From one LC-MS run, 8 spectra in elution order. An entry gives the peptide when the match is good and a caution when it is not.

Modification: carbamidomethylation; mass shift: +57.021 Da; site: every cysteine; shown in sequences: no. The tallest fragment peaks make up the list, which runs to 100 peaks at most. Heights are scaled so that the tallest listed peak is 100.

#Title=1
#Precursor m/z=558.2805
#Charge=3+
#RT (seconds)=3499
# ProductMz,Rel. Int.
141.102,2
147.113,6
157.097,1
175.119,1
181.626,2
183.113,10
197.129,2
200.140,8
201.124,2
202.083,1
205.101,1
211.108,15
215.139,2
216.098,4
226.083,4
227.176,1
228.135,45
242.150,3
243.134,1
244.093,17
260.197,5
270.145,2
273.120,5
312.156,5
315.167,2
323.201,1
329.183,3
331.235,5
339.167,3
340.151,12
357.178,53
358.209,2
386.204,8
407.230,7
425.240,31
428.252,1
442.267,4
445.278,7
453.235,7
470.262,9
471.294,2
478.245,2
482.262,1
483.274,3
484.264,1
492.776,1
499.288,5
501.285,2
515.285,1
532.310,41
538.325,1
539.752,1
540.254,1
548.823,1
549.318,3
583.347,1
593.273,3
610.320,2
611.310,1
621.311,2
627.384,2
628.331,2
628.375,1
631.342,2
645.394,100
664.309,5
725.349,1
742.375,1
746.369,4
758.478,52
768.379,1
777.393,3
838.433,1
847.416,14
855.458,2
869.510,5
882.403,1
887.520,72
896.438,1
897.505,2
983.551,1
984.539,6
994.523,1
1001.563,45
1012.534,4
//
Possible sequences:
#1 NQHLQFQLADMATR	0.90
Explained intensity: 3%
Cleavages seen: 7 of 13
Order not fixed by the main ion series: N1-Q5, M11-T13
Assignments: [(175.119, "y1"), (478.245, "y4"), (593.273, "y5"), (664.309, "y6"), (777.393, "y7"), (621.311, "b5"), (768.379, "b6"), (896.438, "b7"), (226.083, "b2-NH3")]
Further peaks fit a co-eluting peptide: INEILSNALK, 2+, precursor 557.83. Ions: y1 147.113, b2 228.135, y2 260.197, y3 331.235, b3 357.178, y4 445.278, b4 470.262, y5 532.310, b5 583.347, y6 645.394, y7 758.478, b8 855.458, y8 887.520, y9 1001.563

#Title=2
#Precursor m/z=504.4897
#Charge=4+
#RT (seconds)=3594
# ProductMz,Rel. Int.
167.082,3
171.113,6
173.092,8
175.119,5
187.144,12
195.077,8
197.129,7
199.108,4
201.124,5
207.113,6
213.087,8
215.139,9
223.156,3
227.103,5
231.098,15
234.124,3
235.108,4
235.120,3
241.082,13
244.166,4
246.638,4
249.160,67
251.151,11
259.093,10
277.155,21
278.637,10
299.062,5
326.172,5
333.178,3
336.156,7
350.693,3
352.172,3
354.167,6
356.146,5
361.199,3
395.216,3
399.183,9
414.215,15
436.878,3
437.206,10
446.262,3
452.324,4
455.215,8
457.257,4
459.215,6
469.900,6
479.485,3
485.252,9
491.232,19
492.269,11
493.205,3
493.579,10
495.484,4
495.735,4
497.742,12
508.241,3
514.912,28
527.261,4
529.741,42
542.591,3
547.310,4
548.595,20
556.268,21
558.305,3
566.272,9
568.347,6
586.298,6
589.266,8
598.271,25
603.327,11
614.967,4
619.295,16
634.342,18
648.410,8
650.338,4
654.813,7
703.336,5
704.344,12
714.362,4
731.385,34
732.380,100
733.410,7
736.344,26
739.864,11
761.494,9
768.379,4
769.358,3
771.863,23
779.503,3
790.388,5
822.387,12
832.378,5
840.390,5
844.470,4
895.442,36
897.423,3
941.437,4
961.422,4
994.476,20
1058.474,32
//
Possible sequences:
#1 EELTAYLHPEEFPHM[+15.9949]R	0.99
Explained intensity: 47%
Cleavages seen: 13 of 15
Order not fixed by the main ion series: H14-M15
Assignments: [(175.119, "y1"), (459.215, "y3"), (556.268, "y4"), (278.637, "y4^2"), (703.336, "y5"), (352.172, "y5^2"), (235.120, "y5^3"), (832.378, "y6"), (961.422, "y7"), (1058.474, "y8"), (529.741, "y8^2"), (598.271, "y9^2"), (399.183, "y9^3"), (654.813, "y10^2"), (436.878, "y10^3"), (736.344, "y11^2"), (491.232, "y11^3"), (771.863, "y12^2"), (514.912, "y12^3"), (822.387, "y13^2"), (548.595, "y13^3"), (259.093, "b2"), (395.216, "y3-CH4SO"), (492.269, "y4-CH4SO"), (246.638, "y4-CH4SO^2"), (768.379, "y6-CH4SO"), (897.423, "y7-CH4SO"), (994.476, "y8-CH4SO"), (497.742, "y8-CH4SO^2"), (566.272, "y9-CH4SO^2"), (589.266, "y9-H2O^2"), (704.344, "y11-CH4SO^2"), (739.864, "y12-CH4SO^2"), (790.388, "y13-CH4SO^2"), (241.082, "b2-H2O"), (354.167, "b3-H2O"), (455.215, "b4-H2O"), (231.098, "a2"), (336.156, "int TAY"), (356.146, "int PEE"), (414.215, "int YLH"), (485.252, "int AYLH"), (493.205, "int HPEE")]

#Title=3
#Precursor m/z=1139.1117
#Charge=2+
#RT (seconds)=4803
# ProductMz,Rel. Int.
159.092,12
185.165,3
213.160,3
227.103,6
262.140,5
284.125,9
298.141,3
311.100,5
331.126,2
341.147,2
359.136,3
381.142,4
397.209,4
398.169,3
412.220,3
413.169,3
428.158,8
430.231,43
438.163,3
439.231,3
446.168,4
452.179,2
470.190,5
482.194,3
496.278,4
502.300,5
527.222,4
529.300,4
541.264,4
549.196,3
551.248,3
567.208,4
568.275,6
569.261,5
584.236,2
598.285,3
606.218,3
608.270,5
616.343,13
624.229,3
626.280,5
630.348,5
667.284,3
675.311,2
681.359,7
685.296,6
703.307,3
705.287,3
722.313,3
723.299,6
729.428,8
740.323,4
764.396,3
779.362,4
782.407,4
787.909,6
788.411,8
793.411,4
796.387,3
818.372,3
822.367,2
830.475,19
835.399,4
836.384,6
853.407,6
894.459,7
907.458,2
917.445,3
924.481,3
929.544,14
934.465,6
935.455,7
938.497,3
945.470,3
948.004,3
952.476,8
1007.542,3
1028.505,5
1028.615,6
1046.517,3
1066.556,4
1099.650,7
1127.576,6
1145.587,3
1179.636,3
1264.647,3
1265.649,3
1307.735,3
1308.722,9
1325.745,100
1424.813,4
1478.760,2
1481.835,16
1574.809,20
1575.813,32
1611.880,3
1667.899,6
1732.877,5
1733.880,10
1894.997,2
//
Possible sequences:
#1 VLNGPEGEGVPEAVVTLNNQIK	0.99
Explained intensity: 46%
Cleavages seen: 12 of 21
Order not fixed by the main ion series: V1-L2, N3-E6, G7-E8, P11-E12, N19-K22
Assignments: [(502.300, "y4"), (616.343, "y5"), (729.428, "y6"), (830.475, "y7"), (929.544, "y8"), (1028.615, "y9"), (1099.650, "y10"), (1325.745, "y12"), (1424.813, "y13"), (1481.835, "y14"), (1667.899, "y16"), (213.160, "b2"), (796.387, "b8"), (853.407, "b9"), (952.476, "b10"), (1307.735, "y12-H2O"), (1308.722, "y12-NH3"), (938.497, "y18-H2O^2"), (779.362, "b8-NH3"), (835.399, "b9-H2O"), (836.384, "b9-NH3"), (934.465, "b10-H2O"), (935.455, "b10-NH3"), (185.165, "a2"), (924.481, "a10"), (284.125, "int GPE"), (298.141, "int PEA"), (341.147, "int GPEG"), (397.209, "int VPEA"), (398.169, "int NGPE"), (413.169, "int PEGE"), (470.190, "int PEGEG"), (496.278, "int PEAVV"), (569.261, "int PEGEGV")]
Further peaks fit a co-eluting peptide: GDWSVGTPGGVQEITYTVPADK, 2+, precursor 1139.06. Ions: y2 262.140, b3 359.136, y4 430.231, b4 446.168, y5 529.300, y6 630.348, b7 703.307, y7 793.411, y8 894.459, y9 1007.542, y11 1264.647, y15 1574.809, y17 1732.877

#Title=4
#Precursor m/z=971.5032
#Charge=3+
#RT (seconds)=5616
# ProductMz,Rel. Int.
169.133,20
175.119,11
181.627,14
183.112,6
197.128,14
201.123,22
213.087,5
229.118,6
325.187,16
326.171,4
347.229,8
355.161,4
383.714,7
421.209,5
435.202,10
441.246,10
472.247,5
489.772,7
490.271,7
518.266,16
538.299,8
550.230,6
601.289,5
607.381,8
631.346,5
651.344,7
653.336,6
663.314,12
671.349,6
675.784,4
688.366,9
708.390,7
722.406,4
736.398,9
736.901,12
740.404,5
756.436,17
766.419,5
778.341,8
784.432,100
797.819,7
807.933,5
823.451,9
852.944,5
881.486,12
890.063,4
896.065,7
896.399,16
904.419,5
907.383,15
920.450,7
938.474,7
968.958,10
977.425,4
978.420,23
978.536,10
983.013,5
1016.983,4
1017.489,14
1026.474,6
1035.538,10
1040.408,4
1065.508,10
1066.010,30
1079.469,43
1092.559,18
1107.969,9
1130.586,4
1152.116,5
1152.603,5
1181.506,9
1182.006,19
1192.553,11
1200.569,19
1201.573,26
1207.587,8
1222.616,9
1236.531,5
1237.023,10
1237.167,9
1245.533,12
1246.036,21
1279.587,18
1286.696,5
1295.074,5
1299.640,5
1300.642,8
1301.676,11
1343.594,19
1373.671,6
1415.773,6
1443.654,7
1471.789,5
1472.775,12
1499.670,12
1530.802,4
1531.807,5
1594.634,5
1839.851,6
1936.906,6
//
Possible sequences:
#1 NPTDKPIIGISTYNVVPFEAGQYFNK	0.60
#2 anything else	0.40
Assignments: [(1200.569, "y10"), (1299.640, "y11"), (1017.489, "y18^2"), (1130.586, "y20^2"), (653.336, "b6"), (766.419, "b7"), (383.714, "b7^2"), (1201.573, "y10 isotope")]
Further peaks fit a co-eluting peptide: EVPVQFFDRDDDDEDGPDTDFLTVK, 3+, precursor 972.10. Ions: b2 229.118, b3 326.171, y3 347.229, y5 607.381, y6 722.406, y9 1035.538, y10 1092.559, y11 1207.587

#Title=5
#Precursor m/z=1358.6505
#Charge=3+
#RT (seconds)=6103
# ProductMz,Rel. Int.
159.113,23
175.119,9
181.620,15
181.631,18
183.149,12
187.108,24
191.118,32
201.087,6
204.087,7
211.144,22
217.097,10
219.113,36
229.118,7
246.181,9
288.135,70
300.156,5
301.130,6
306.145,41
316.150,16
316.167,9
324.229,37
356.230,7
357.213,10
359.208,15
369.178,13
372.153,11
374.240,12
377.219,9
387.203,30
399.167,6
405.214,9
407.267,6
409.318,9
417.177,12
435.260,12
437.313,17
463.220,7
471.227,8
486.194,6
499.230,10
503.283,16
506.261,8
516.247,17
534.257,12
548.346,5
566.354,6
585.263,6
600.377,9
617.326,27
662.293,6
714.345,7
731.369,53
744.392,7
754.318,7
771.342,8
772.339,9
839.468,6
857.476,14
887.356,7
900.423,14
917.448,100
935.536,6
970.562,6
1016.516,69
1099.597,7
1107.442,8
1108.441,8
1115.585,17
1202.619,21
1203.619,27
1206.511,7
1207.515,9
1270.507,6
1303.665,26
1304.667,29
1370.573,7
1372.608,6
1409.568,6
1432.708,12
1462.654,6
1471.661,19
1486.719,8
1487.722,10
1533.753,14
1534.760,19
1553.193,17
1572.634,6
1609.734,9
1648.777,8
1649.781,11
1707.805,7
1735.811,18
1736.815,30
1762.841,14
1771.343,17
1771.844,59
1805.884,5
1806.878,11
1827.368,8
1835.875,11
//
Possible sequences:
#1 AFSVEPLLIYPTHYTGDDGYVSDTETSVVWNNEQVK	0.99
Explained intensity: 69%
Cleavages seen: 21 of 35
Order not fixed by the main ion series: A1-F2, P6-L7, Y10-V21, V35-K36
Assignments: [(246.181, "y2"), (374.240, "y3"), (503.283, "y4"), (617.326, "y5"), (731.369, "y6"), (917.448, "y7"), (1016.516, "y8"), (1115.585, "y9"), (1202.619, "y10"), (1303.665, "y11"), (1432.708, "y12"), (1533.753, "y13"), (1648.777, "y14"), (1735.811, "y15"), (219.113, "b2"), (306.145, "b3"), (405.214, "b4"), (534.257, "b5"), (744.392, "b7"), (857.476, "b8"), (970.562, "b9"), (356.230, "y3-H2O"), (357.213, "y3-NH3"), (714.345, "y6-NH3"), (900.423, "y7-NH3"), (1462.654, "y26-NH3^2"), (288.135, "b3-H2O"), (387.203, "b4-H2O"), (516.247, "b5-H2O"), (839.468, "b8-H2O"), (191.118, "a2"), (377.219, "a4"), (506.261, "a5"), (159.113, "int SV-CO"), (183.149, "int PL-CO"), (187.108, "int SV"), (211.144, "int PL"), (229.118, "int VE"), (301.130, "int HY"), (316.150, "int SVE"), (324.229, "int PLL"), (372.153, "int NEQ"), (437.313, "int PLLI"), (463.220, "int FSVE"), (486.194, "int NNEQ"), (499.230, "int YPTH"), (600.377, "int PLLIY"), (1203.619, "y10 isotope"), (1304.667, "y11 isotope"), (1534.760, "y13 isotope"), (1649.781, "y14 isotope"), (1736.815, "y15 isotope")]

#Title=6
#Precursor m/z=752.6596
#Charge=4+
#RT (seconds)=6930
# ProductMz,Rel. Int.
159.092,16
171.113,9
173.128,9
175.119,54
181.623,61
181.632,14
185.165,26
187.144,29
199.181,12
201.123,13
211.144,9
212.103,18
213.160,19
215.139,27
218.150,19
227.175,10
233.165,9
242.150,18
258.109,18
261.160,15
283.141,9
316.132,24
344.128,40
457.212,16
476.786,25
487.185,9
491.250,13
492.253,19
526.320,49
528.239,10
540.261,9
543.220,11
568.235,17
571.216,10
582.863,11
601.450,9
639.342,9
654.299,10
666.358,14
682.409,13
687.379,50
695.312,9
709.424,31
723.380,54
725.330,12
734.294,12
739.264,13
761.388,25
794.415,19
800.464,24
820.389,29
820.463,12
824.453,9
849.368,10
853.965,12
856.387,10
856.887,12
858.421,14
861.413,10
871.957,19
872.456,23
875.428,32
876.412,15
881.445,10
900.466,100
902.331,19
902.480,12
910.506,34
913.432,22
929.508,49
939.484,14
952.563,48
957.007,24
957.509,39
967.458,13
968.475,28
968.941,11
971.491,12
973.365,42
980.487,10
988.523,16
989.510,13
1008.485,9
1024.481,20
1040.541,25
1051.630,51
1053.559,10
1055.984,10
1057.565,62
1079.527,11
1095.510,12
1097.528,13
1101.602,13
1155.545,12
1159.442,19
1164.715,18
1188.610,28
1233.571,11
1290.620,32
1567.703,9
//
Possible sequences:
#1 NPAFKPILAVIQAGGDNLMQEINQNLAK	0.99
Explained intensity: 28%
Cleavages seen: 14 of 27
From protein: Monofunctional C1-tetrahydrofolate synthase, mitochondrial (Mthfd1l, G3GU10)
Order not fixed by the main ion series: N1-P2, F4-A9, G14-N17, N23-L26, A27-K28
Assignments: [(218.150, "y2"), (687.379, "y6"), (800.464, "y7"), (929.508, "y8"), (1057.565, "y9"), (1188.610, "y10"), (858.421, "y16^2"), (212.103, "b2"), (283.141, "b3"), (952.563, "b9"), (476.786, "b9^2"), (1051.630, "b10"), (526.320, "b10^2"), (1164.715, "b11"), (582.863, "b11^2"), (682.409, "b13^2"), (853.965, "b17^2"), (910.506, "b18^2"), (201.123, "y2-NH3"), (1040.541, "y9-NH3")]

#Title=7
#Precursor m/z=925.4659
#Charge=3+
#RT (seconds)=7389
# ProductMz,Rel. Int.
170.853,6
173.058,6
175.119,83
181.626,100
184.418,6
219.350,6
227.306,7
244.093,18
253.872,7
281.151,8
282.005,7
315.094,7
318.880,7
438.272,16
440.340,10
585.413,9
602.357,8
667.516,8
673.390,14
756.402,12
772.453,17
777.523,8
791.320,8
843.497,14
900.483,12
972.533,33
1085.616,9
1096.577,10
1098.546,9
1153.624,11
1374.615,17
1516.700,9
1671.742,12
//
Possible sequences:
#1 [-17.0265]-QIRDFLTEDSADLDSIEAVANEVLK	0.90
Explained intensity: 26%
Cleavages seen: 8 of 24
Order not fixed by the main ion series: Q1-L6, T7-D12, L13-S15, N21-K25
Assignments: [(602.357, "y5"), (673.390, "y6"), (772.453, "y7"), (843.497, "y8"), (972.533, "y9"), (1085.616, "y10"), (756.402, "b6"), (1374.615, "b12"), (1671.742, "b15-H2O")]

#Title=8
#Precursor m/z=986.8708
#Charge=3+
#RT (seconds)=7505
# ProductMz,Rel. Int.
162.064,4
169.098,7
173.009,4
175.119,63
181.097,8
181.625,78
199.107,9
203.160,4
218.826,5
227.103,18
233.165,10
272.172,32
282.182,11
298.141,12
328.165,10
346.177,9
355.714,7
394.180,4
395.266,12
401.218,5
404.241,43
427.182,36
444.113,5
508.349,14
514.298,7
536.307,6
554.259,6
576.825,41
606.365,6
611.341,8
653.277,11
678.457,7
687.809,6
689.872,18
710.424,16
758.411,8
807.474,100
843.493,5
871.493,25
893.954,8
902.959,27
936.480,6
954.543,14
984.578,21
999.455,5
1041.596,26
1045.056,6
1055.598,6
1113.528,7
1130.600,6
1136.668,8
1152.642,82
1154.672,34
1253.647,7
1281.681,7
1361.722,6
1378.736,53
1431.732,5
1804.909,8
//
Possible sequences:
#1 LFTDPLALLGLPAEEPEPTFPPVLEPR	0.99
Explained intensity: 82%
Cleavages seen: 16 of 26
Order not fixed by the main ion series: L1-A7, P12-E15, P22-V23
Assignments: [(175.119, "y1"), (272.172, "y2"), (401.218, "y3"), (514.298, "y4"), (710.424, "y6"), (355.714, "y6^2"), (807.474, "y7"), (404.241, "y7^2"), (954.543, "y8"), (1055.598, "y9"), (1152.642, "y10"), (576.825, "y10^2"), (1281.681, "y11"), (1378.736, "y12"), (689.872, "y12^2"), (1804.909, "y16"), (902.959, "y16^2"), (758.411, "b7"), (871.493, "b8"), (984.578, "b9"), (1041.596, "b10"), (1154.672, "b11"), (1361.722, "y12-NH3"), (893.954, "y16-H2O^2"), (1136.668, "b11-H2O"), (233.165, "a2"), (843.493, "a8"), (169.098, "int PA"), (181.097, "int PT-H2O"), (199.107, "int PT"), (227.103, "int EP"), (282.182, "int PLA"), (298.141, "int PAE"), (328.165, "int PTF-H2O"), (346.177, "int PTF"), (395.266, "int PLAL"), (427.182, "int PAEE"), (508.349, "int PLALL"), (536.307, "int PPVLE"), (653.277, "int PAEEPE")]

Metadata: Biological source: Cricetulus griseus. Sample conditions: strain: CHO-K1GS (non-antibody producing); material: cell pellet; medium: CD FortiCHO with 4 mM L-glutamine; treatment: cycloheximide before harvest; dose: 100 µg/ml for 5 min; time: 96 h (exponential phase). Digestion enzyme: trypsin. Instrument used: Orbitrap Eclipse. Fragmentation used: HCD.